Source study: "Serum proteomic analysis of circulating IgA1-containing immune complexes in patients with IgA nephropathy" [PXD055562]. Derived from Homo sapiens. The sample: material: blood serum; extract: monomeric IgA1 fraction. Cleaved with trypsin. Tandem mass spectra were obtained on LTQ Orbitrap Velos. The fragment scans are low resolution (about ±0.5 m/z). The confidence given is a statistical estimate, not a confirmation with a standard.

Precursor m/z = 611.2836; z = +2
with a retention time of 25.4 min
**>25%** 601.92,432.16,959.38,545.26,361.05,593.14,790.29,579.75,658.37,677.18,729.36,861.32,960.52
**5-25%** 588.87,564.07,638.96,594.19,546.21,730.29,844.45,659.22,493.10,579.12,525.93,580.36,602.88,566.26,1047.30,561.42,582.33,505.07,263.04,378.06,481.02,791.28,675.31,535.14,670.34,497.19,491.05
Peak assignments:
m/z 601.92: parent-H2O^2
m/z 432.16: b3
m/z 790.29: y6
m/z 1047.30: b8
m/z 791.28: y6 isotope
m/z 675.31: y5
Top hit: M(+15.99)RQDLEEER - less likely, 35%; or anything else - more likely than not, 65%
Observed mass: 1220.553 Da